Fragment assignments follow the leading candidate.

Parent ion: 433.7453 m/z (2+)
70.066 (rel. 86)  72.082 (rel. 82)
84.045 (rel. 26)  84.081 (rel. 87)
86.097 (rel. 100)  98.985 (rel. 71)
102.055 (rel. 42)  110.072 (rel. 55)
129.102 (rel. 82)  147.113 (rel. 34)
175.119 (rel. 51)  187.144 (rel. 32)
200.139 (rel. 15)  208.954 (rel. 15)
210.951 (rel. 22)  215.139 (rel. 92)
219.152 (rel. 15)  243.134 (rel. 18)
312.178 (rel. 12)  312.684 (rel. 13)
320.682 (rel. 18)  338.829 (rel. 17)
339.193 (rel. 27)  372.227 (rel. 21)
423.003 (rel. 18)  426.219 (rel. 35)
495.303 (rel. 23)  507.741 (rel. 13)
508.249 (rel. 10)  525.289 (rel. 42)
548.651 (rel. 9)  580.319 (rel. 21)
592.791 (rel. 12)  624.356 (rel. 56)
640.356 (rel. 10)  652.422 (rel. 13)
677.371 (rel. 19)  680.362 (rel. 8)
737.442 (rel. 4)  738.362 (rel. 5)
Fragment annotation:
175.12	y1
312.18	y2
426.22	y3
525.29	y4
624.36	y5
312.68	y5++
737.44	y6
243.13	b2
102.06	a1
215.14	a2
72.08	immonium V
84.05	immonium E-H2O
86.10	immonium L/I
110.07	immonium H
Interpretation: EIVVNHR
Probability correct: 0.99
Mods: none
Monoisotopic mass: 865.4770 Da
Explained intensity: 47%
Cleavages seen: 6 of 6
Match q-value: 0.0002
Species: Mus musculus
Observed mass: 865.476 Da
Order not fixed by the main ion series: none

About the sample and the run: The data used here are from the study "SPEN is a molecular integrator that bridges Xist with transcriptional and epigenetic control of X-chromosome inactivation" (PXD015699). Organism(s): Mus musculus. Sample conditions: material: nuclear extract; extract: GFP-trap immunoprecipitate. Protease: trypsin. Peptides were fragmented with HCD and the spectra were recorded on Q Exactive HF-X.